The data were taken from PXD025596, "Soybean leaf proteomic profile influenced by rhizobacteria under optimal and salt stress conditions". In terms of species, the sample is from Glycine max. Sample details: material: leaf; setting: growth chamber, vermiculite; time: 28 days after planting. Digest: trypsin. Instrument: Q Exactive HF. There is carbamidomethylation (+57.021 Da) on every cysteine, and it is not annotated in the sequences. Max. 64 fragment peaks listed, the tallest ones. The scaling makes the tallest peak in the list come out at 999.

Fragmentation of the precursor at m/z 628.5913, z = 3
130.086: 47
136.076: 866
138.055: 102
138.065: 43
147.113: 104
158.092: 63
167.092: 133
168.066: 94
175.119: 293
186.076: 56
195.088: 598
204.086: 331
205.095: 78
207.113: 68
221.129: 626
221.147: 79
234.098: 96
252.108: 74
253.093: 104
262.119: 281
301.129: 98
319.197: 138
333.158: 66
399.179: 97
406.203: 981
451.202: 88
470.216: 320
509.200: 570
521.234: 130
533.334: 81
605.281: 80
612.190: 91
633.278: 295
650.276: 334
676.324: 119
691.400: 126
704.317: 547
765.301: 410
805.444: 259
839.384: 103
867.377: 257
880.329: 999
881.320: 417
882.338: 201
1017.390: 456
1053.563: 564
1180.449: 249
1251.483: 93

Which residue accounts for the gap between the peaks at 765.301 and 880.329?
A difference of 115.028 is observed; it matches aspartate (D), residue mass 115.027.

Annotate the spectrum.
y1 +R (175.12); y4 +GSS (406.20); y5 +D (521.23); y6 +E (650.28); y7 +D (765.30); y8 +D (880.33); y9 +H (1017.39); y9++ (509.20); y10 +Y (1180.45); y11 +A (1251.48); b2 +HG (195.09); b3 +G (252.11); b4 +F (399.18); b5 +A (470.22); b6 +Y (633.28); b7 +A (704.32); b8 +Y (867.38); y1-NH3 (158.09); b3-H2O (234.10); a2 (167.09); a6 (605.28); a7 (676.32); a8 (839.38); internal-GF (205.10); internal-HD (253.09); internal-GGF (262.12); internal-YH (301.13); internal-GGFA (333.16); immonium Y (136.08)

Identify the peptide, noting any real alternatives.
HGGFAYAYHDDEDGSSR (prob. 99%)